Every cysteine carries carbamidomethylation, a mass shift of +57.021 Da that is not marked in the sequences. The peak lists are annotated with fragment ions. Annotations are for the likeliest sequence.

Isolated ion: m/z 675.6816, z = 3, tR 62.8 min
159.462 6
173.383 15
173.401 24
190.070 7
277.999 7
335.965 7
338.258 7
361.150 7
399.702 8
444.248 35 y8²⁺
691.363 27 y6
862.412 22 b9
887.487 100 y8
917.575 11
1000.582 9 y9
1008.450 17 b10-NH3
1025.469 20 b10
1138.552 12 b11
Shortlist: {"AGNNAITYGYLPVTDLSQK": 0.60}
Observed mass: 2024.023 Da

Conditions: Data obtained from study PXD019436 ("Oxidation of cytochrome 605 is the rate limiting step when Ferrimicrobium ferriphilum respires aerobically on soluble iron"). The sample was obtained from Ferrimicrobium acidiphilum DSM 19497. Recorded for this sample: run type: fraction series; strain: DSM 19497; material: cells; fraction: basic reverse phase fraction 11. Digestion protease: trypsin. Instrument = Orbitrap Fusion; fragmentation = HCD.